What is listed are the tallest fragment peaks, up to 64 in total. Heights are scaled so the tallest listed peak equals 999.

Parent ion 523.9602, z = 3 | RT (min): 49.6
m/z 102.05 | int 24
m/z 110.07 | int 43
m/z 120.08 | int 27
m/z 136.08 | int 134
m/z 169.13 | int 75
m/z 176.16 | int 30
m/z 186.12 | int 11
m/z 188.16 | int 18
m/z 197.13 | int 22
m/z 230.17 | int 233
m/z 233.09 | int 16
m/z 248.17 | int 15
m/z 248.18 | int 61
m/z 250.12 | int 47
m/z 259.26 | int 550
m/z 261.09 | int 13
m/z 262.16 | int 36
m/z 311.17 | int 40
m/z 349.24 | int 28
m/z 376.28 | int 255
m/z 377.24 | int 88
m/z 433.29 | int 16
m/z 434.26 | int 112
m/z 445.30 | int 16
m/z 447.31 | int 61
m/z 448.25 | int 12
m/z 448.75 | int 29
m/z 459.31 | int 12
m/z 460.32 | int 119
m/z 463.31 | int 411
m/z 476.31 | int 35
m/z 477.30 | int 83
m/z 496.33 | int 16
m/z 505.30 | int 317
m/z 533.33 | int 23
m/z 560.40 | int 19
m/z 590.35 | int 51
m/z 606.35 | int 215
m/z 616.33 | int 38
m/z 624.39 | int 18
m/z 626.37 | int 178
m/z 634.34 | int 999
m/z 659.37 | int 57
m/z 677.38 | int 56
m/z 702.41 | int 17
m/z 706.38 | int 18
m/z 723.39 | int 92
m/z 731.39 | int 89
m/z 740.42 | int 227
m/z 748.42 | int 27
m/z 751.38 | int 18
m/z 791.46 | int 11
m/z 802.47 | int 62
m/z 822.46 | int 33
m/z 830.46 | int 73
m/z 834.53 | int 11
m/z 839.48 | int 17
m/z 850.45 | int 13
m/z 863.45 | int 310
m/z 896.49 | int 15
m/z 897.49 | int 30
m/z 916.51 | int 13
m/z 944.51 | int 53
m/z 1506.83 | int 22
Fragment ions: y1 +K(+229.16) = 376.28 | y2 +S = 463.31 | y3 +Y = 626.37 | y4 +N = 740.42 | y5 +V = 839.48 | b1 +(+229.16)-F = 377.24 | b2 +G = 434.26 | b3 +A = 505.30 | b4 +E = 634.34 | b5 +P = 731.39 | b6 +V = 830.46 | b7 +N = 944.51 | y2-H2O = 445.30 | y4-NH3 = 723.39 | y5-NH3 = 822.46 | b4-H2O = 616.33 | a1 = 349.24 | a3 = 477.30 | a4 = 606.35 | a6 = 802.47 | a7 = 916.51 | internal PV-CO = 169.13 | internal PV = 197.13 | internal PVN = 311.17 | imm E = 102.05 | imm F = 120.08 | imm Y = 136.08 | intact tag = 230.17
Hits:
* (+229.16)-FGAEPVNYSK(+229.16): 99%
Elemental formula: C67[13C]8H114N14[15N]2O20
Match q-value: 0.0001
Taxon: Bacillus subtilis
Measured neutral mass: 1568.859 Da
Order taken from the database: none

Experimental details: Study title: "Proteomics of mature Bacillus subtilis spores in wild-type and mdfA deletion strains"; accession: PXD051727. Species: Bacillus subtilis PY79. Recorded for this sample: strain: PY79; material: mature spores; extract: high pH reversed-phase peptide fraction; fraction: 5. The peptides result from digestion with trypsin. Instrument: Orbitrap Fusion.